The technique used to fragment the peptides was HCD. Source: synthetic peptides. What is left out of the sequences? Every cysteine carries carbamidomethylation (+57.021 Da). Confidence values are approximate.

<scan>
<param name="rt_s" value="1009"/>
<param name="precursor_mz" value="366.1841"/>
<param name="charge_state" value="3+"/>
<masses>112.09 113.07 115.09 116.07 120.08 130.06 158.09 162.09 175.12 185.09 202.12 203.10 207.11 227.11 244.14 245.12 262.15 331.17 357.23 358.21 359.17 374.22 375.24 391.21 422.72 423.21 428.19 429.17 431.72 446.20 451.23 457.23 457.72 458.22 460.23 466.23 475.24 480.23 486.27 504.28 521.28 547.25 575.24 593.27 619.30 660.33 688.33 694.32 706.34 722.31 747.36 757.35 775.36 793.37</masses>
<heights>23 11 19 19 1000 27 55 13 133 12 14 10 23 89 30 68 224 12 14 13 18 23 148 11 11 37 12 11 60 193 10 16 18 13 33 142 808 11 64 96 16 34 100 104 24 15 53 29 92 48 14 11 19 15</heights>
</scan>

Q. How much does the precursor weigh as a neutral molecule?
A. The neutral mass is 1095.530 Da, from (m/z − 1.00728) × 3.

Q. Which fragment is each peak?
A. F immonium = 120.08, y8²⁺ = 475.24, y2 = 262.15, int. SRSD = 446.20, y3 = 375.24, y8-H2O²⁺ = 466.23, y1 = 175.12, b5 = 593.27, y4 = 504.28, y6 = 706.34, y2-NH3 = 245.12, y4-H2O = 486.27, y7²⁺ = 431.72, y1-NH3 = 158.09, y6-H2O = 688.33, b6 = 722.31, y7-NH3²⁺ = 423.21, b4-H2O = 460.23, y2-H2O = 244.14, a6 = 694.32, y5 = 619.30, R-NH3 immonium = 112.09, a2 = 207.11, int. RSD = 359.17, y3-H2O = 357.23, y3-NH3 = 358.21, int. SRS = 331.17, b3 = 391.21, y7-H2O²⁺ = 422.72

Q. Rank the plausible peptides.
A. FSRSDELSR
Conf.: 99%

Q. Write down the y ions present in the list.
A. y1, y2, y3, y4, y5, y6, y7 and y8.

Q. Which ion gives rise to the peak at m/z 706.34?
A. The peak at m/z 706.34 is y6: the last 6 residues (SDELSR), charge 1+.

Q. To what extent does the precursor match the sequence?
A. Computed m/z 366.1842, giving -0.4 ppm error.